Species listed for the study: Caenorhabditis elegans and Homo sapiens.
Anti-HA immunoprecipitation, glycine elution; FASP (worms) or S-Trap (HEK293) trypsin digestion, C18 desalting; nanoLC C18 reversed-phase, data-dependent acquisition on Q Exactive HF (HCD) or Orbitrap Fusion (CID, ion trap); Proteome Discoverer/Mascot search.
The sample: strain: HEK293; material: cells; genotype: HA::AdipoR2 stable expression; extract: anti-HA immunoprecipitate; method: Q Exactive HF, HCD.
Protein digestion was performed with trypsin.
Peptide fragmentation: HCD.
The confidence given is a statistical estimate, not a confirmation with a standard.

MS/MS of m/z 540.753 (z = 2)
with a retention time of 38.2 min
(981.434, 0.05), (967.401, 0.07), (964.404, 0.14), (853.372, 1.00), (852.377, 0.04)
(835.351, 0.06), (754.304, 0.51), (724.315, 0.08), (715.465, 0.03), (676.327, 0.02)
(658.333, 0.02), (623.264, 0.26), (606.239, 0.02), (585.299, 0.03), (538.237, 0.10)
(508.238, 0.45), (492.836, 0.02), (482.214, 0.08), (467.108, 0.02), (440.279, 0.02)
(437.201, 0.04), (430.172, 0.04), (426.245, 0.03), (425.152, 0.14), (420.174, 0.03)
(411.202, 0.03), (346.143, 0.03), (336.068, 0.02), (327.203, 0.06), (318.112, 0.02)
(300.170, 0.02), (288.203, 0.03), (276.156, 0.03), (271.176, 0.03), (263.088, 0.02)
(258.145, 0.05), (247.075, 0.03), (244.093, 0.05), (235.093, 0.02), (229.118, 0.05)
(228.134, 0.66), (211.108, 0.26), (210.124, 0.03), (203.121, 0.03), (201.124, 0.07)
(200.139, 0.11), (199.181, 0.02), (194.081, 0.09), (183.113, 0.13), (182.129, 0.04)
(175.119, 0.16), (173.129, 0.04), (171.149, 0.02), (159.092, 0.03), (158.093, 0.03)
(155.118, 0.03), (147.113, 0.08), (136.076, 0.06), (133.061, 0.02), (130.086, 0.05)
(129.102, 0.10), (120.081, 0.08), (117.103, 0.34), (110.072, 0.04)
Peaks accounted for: 853.372 is y7; 228.134 is b2; 754.304 is y6; 508.238 is y4; 211.108 is b2-NH3; 623.264 is y5; 175.119 is y1; 964.404 is y8-NH3; 200.139 is a2; 482.214 is y8-H2O++; 327.203 is b3; 981.434 is y8; 437.201 is y3; 158.093 is y1-NH3; 420.174 is y3-NH3; 271.176 is y2-NH3; 346.143 is int. VMD; 288.203 is y2; 247.075 is int. MD; 210.124 is b2-H2O; 336.068 is int. DAC(+45.99); 606.239 is y5-NH3; 318.112 is int. MDA; 263.088 is int. C(+45.99)L; 467.108 is int. MDAC(+45.99); 235.093 is int. C(+45.99)L-CO
Top hit: VQVMDAC(+45.99)LR
Reliability: 0.99
Mods: methylthio (MMTS) blocking on C7 | Chemical formula: C43H77N13O13S3 | Monoisotopic mass: 1079.4926 Da | Explained intensity: 65% | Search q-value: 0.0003 | Protein match: RING-box protein 2 (RNF7, Q9UBF6) | Protein positions: 55-63 | Protein's organism: Homo sapiens
Another precursor seems to contribute: LDQWLC(+45.99)EK/2 at m/z 540.75, with 147.113 is y1; 229.118 is b2; 276.156 is y2; 425.152 is y3; 538.237 is y4; 724.315 is y5; 852.377 is y6; 967.401 is y7